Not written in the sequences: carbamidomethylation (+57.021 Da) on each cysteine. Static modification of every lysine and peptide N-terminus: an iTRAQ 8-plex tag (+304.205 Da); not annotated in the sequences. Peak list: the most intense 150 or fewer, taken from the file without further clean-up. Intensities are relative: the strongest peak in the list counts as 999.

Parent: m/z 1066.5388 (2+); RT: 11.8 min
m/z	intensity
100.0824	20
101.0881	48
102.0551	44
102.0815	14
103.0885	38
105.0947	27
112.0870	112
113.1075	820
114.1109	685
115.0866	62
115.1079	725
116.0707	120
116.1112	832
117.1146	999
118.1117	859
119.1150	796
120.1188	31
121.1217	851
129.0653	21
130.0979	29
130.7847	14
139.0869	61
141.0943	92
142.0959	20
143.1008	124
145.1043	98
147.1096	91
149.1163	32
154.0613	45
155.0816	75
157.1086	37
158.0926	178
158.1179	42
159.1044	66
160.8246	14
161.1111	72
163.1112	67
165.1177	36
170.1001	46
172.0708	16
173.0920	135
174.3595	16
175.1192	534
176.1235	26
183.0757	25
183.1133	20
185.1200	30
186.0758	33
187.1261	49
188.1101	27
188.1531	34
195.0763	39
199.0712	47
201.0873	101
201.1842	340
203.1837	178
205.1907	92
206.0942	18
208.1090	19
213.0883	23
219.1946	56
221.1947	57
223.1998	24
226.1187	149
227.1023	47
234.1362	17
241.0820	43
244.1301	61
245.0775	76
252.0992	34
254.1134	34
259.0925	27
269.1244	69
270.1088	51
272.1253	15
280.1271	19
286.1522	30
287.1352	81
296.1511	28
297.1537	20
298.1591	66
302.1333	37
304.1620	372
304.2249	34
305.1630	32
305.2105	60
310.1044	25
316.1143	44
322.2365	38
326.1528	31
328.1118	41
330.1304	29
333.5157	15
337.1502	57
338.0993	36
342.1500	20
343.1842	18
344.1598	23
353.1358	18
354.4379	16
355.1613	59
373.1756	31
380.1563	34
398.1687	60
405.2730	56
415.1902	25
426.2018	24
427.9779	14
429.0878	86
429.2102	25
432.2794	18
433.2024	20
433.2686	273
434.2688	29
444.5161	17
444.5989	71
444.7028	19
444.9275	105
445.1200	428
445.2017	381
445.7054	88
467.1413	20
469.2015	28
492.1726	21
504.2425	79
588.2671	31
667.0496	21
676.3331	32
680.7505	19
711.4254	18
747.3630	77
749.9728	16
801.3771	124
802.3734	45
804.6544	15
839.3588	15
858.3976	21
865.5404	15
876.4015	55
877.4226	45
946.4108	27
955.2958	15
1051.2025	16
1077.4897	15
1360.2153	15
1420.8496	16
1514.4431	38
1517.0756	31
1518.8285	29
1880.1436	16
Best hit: QKEM[+15.9949]DEAATAEER
Estimated confidence: very strong, 99%
Precursor error: -2.2 ppm; Explained intensity: 62%; Bond coverage: 8 of 12; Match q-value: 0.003; Precursor neutral mass: 2131.063 Da
Peak labels: immonium E at 102.06, immonium R-NH3 at 112.09, tag reporter at 113.11, tag reporter at 114.11, tag reporter at 115.11, tag reporter at 116.11, tag reporter at 117.11, tag reporter at 118.11, tag reporter at 119.12, tag reporter at 120.12, tag reporter at 121.12, y1-H2O at 157.11, y1-NH3 at 158.09, y1 at 175.12, y1+i at 176.12, internal AAT-H2O at 226.12, internal AAT at 244.13, internal EAA-H2O at 254.11, internal EAA at 272.13, y2-H2O at 286.15, y2-NH3 at 287.14, internal TAE at 302.13, y2 at 304.16, y2+i at 305.16, intact tag at 305.21, internal DEA at 316.11, internal AEE at 330.13, internal EAAT at 373.18, a1 at 405.27, y3-H2O at 415.19, y3 at 433.20, b1 at 433.27, b1+i at 434.27, y4 at 504.24, y5-NH3 at 588.27, y6 at 676.33, y7 at 747.36, y8-H2O at 858.40, y8 at 876.40

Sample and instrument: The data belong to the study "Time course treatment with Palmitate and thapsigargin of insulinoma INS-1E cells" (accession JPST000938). The sample originates from Rattus rattus. Proteins were proteolysed with trypsin. These are HCD spectra acquired on LTQ Orbitrap Velos.